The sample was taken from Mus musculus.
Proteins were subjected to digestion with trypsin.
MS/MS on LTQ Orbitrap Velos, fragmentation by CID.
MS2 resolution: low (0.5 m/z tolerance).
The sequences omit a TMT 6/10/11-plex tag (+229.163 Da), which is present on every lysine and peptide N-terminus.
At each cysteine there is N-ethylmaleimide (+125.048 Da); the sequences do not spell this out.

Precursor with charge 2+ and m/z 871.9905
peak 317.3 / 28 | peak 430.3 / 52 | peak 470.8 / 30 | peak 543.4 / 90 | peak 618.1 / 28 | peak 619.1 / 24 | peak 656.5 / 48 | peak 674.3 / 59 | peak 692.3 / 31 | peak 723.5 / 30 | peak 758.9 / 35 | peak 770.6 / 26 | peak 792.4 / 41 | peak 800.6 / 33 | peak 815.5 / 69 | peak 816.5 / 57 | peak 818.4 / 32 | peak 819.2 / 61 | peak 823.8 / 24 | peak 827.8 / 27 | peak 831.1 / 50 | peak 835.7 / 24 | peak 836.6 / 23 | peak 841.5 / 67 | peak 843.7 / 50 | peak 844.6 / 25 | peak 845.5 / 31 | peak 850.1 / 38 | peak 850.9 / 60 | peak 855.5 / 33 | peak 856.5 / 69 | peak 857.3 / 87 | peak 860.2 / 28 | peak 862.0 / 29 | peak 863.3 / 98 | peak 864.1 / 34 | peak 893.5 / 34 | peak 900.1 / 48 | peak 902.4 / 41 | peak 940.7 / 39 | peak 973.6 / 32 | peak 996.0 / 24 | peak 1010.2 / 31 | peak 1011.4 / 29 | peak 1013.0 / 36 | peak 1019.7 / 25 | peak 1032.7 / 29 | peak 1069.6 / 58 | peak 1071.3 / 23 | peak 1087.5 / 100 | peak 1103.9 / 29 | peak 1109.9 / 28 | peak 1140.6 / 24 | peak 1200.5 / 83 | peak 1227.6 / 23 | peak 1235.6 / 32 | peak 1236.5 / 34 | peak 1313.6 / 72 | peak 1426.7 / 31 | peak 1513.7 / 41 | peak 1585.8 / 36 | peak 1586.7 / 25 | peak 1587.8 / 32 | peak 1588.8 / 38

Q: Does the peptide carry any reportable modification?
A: No, nothing to report.

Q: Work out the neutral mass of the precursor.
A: First m/z − 1.00728, then × 2: 1741.966 Da.

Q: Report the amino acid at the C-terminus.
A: Arginine, i.e. R.

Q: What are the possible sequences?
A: SLLINAVEASCIR (near certain, 99%)

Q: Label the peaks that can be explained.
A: {"y9": 1087.5, "p-H2O++": 863.3, "b3": 543.4, "y10": 1200.5, "y11": 1313.6, "b6": 841.5, "y5": 674.3, "b8": 1069.6, "b2": 430.3, "b4": 656.5, "y7": 902.4, "b7": 940.7, "y8": 973.6, "y12": 1426.7, "b1": 317.3, "b5": 770.6, "b9": 1140.6, "b10": 1227.6}

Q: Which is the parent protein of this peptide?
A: Pyrroline-5-carboxylate reductase 1, mitochondrial (Pycr1, Q922W5), residues 252 to 264 (not unique: other genes encoding it, 1).

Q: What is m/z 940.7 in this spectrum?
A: You are looking at b7 at m/z 940.7, which corresponds to the first 7 residues (SLLINAV), charge 1+.

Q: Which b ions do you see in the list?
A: b1, b2, b3, b4, b5, b6, b7, b8, b9 and b10.

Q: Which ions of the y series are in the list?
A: y5, y7, y8, y9, y10, y11 and y12.